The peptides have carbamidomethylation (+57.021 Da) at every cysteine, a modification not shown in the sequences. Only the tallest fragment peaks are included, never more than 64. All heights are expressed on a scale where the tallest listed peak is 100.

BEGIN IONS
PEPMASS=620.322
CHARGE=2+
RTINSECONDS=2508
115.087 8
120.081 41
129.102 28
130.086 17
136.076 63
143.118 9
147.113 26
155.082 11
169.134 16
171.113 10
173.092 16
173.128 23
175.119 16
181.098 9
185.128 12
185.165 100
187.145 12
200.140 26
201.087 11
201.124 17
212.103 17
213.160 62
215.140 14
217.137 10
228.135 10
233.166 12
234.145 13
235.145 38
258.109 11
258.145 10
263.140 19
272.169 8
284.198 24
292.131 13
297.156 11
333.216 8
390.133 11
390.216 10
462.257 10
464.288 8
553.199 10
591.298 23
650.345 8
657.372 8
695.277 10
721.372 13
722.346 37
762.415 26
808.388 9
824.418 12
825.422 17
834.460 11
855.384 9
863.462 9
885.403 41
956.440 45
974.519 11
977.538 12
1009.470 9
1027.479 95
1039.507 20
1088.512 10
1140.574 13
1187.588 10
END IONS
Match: VLAAYM[+15.9949]EEVAK, probability 99%
Molecular formula: C55H90N12O18S
Matched intensity: 49%
Backbone bonds with an ion: 5 of 10
Fragment annotation:
mz,ion
129.102,y1-H2O
130.086,y1-NH3
136.076,imm. Y
143.118,int. VA-CO
147.113,y1
171.113,int. VA
185.128,int. LA
185.165,a2
200.140,y2-H2O
201.124,y2-NH3
213.160,b2
284.198,b3
722.346,y6
885.403,y7
956.440,y8
1009.470,y9-H2O
1027.479,y9

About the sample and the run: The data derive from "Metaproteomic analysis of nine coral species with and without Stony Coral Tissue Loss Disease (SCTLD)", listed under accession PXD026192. Sample details: organism: Colpophyllia natans; material: coral nubbin (tissue with skeleton). Peptides were produced with trypsin as the protease. Mass spectrometer used: Orbitrap Fusion Lumos.